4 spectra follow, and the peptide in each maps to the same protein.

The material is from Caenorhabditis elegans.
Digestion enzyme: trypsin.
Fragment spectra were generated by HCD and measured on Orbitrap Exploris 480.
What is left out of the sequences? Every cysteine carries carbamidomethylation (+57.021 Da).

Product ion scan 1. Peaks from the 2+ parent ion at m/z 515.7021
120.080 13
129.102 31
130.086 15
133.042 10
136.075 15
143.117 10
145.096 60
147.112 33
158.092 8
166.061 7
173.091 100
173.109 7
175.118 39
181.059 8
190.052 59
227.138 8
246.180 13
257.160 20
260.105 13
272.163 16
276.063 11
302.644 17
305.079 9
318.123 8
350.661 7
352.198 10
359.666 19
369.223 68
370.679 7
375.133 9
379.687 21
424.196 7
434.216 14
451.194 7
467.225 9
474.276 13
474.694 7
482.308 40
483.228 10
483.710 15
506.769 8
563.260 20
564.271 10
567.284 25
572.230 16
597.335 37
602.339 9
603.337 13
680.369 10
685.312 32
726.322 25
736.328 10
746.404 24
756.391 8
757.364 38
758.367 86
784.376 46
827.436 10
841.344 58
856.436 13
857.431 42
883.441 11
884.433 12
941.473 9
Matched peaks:
175.118	y1
434.216	y3
563.260	y4
726.322	y5
841.344	y6
190.052	b1
305.079	b2
158.092	y1-17
318.123	y2-17
133.042	Imm-C(cam)
136.075	Imm-Y
Best candidate: [Acetyl]-M[Oxidation]DYEVCR
Assignment confidence: firm, 99%
Lower-ranked matches: none

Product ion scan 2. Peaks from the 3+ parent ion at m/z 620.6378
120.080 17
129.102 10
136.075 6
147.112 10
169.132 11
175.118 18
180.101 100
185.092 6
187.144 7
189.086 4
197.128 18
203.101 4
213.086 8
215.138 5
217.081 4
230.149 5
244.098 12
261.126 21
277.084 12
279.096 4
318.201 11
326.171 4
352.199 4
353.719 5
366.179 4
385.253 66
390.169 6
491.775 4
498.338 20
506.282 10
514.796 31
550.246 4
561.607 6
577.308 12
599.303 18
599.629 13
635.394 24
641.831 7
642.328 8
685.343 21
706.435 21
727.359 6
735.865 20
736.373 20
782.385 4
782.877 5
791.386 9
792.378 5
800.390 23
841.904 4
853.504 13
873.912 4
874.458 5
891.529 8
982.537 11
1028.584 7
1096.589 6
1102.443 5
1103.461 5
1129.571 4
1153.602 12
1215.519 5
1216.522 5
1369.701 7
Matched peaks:
175.118	y1
385.253	y3
498.338	y4
635.394	y5
318.201	y5^2
706.435	y6
353.719	y6^2
853.504	y7
982.537	y8
491.775	y8^2
1096.589	y9
1153.602	y10
577.308	y10^2
641.831	y11^2
1369.701	y12
685.343	y12^2
735.865	y13^2
800.390	y14^2
873.912	y15^2
261.126	b2
390.169	b3
727.359	y13-17^2
791.386	y14-18^2
841.904	y15-64^2
197.128	b2-64
326.171	b3-64
599.303	precursor-64^3
189.086	int(TS)
217.081	int(SE)
277.084	int(M[Oxidation]E)
120.080	Imm-F
642.328	y11^2 M+1
736.373	y13^2 M+1
Best candidate: LM[Oxidation]ETSEGNEFAHIPLR
Assignment confidence: firm, 99%
Lower-ranked matches: none

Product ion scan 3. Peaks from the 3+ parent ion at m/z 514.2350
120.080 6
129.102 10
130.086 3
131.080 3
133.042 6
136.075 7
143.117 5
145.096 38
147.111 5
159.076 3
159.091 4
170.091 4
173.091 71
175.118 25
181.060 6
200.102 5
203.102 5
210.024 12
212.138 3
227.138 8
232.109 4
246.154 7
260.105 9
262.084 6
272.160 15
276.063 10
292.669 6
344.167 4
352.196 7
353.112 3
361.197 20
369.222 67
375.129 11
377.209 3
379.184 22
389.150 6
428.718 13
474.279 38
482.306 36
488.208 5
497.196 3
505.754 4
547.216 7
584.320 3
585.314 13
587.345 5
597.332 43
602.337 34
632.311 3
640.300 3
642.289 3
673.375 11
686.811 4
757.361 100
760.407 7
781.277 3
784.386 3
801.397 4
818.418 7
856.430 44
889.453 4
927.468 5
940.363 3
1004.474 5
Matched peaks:
175.118	y1
361.197	y2
474.279	y3
602.337	y4
673.375	y5
760.407	y6
889.453	y7
1004.474	y8
640.300	y10^2
262.084	b2
781.277	b6
344.167	y2-17
585.314	y4-17
260.105	b4-18^2
159.091	Imm-W
Best candidate: NM[Oxidation]M[Oxidation]KDESAQLWR
Assignment confidence: firm, 99%
Lower-ranked matches: none

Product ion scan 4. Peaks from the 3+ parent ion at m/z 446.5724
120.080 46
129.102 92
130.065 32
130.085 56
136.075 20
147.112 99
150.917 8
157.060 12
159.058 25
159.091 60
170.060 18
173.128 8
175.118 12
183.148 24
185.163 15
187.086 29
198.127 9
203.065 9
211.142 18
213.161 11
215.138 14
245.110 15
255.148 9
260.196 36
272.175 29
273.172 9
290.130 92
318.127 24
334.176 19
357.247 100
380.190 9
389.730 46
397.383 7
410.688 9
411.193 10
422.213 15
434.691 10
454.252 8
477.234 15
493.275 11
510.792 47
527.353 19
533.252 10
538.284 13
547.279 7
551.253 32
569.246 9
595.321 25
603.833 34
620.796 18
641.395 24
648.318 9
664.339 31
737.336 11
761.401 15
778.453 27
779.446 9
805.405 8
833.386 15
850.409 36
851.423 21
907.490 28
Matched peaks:
147.112	y1
260.196	y2
357.247	y3
527.353	y5
641.395	y6
778.453	y7
389.730	y7^2
907.490	y8
454.252	y8^2
510.792	y9^2
603.833	y10^2
318.127	b2
434.691	b7^2
129.102	y1-18
130.085	y1-17
595.321	y10-17^2
290.130	a2
183.148	int(IP-28)
211.142	int(IP)
380.190	int(LEH)
422.213	int(HNGI)
159.091	Imm-W
Best candidate: MWLEHNGIPLK
Assignment confidence: firm, 99%
Lower-ranked matches: none

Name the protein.
Autophagy-related protein 5 (atg-5, Q3V5I7).

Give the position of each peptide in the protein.
MDYEVCR (1-7), MWLEHNGIPLK (68-78), NMMKDESAQLWR (143-154), LMETSEGNEFAHIPLR (173-188).

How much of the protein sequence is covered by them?
They account for 46 of the protein's 275 residues (17%).